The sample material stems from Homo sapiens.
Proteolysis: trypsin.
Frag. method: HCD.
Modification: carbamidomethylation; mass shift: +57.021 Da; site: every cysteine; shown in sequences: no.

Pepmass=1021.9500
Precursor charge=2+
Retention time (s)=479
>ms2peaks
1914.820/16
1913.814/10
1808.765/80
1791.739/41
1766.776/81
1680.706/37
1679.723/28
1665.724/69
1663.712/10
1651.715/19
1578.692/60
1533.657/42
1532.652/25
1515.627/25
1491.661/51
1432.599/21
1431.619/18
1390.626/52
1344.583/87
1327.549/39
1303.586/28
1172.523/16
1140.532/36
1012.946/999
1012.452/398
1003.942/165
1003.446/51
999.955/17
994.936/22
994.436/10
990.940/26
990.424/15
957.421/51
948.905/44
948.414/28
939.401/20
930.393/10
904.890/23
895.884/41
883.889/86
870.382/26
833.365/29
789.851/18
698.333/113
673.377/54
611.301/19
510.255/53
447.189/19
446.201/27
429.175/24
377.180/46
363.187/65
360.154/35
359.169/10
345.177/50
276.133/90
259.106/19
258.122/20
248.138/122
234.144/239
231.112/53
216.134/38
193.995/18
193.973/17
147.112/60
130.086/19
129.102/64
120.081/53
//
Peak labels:
147.112	y1
234.144	y2
363.187	y3
510.255	y4
611.301	y5
698.333	y6
870.382	y8
1140.532	y10
1303.586	y11
1390.626	y12
1491.661	y13
1578.692	y14
789.851	y14^2
1665.724	y15
833.365	y15^2
1766.776	y16
883.889	y16^2
957.421	y17^2
276.133	b2
377.180	b3
1172.523	b10
1344.583	b12
1431.619	b13
1532.652	b14
1679.723	b15
1808.765	b16
904.890	b16^2
948.414	b17^2
129.102	y1-H2O
130.086	y1-NH3
216.134	y2-H2O
345.177	y3-H2O
948.905	y17-NH3^2
258.122	b2-H2O
259.106	b2-NH3
359.169	b3-H2O
360.154	b3-NH3
446.201	b4-H2O
447.189	b4-NH3
1327.549	b12-NH3
1515.627	b14-NH3
1791.739	b16-NH3
895.884	b16-H2O^2
939.401	b17-H2O^2
248.138	a2
1012.452	precursor-H2O^2
1012.946	precursor-NH3^2
120.081	Imm-F
1533.657	b14 13C
Peptide candidates:
1. QFTSSTSYNRGDSTFESK isolated at M+1 - 0.90
Chemical formula: C86H128N24O34
Calculated mass: 2040.9025 Da
Intensity explained: 86%
Protein: Fibrinogen alpha chain (FGA, P02671)
Taxon: Homo sapiens
Residues whose order the peaks leave open: N9-R10, G11-D12